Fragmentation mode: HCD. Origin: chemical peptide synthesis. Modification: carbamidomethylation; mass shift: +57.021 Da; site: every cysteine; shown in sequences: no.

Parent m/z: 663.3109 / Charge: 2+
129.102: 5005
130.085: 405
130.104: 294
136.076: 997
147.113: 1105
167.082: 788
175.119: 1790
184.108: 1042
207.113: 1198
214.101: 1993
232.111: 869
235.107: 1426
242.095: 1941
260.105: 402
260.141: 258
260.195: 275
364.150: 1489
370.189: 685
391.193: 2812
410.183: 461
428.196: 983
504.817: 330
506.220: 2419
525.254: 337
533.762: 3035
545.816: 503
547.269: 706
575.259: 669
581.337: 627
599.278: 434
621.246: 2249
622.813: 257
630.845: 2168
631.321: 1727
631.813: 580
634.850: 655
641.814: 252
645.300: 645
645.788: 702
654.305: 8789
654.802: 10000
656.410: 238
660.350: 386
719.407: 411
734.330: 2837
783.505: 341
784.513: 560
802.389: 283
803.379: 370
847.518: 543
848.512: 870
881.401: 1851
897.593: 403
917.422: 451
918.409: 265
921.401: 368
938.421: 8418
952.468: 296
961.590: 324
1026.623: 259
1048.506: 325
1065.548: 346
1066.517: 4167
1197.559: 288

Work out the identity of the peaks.
y1+: 175.12
a2+: 232.11
b2-H2O+: 242.10
b2+: 260.11
int(MK): 260.14
b3-H2O+: 370.19
y3+: 391.19
b4-NH3+: 428.20
y4+: 506.22
y9++: 533.76
b5-NH3+: 575.26
y10++: 599.28
y5+: 621.25
parent-H2O++: 654.31
parent-NH3++: 654.80
y6+: 734.33
b7-H2O+: 802.39
b7-NH3+: 803.38
y7+: 881.40
b8-H2O+: 917.42
b8-NH3+: 918.41
y8-NH3+: 921.40
y8+: 938.42
y9-H2O+: 1048.51
y9+: 1066.52
y10+: 1197.56

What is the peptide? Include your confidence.
QMKGFLDDSER [high]

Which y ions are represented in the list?
y1, y3, y4, y5, y6, y7, y8, y9 and y10.

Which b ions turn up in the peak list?
b2.

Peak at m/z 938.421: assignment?
m/z 938.421 is identified as y8+, representing the last 8 residues (GFLDDSER), charge 1+.

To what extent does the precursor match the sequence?
Since the calculated m/z is 663.3114, the error works out to -0.7 ppm.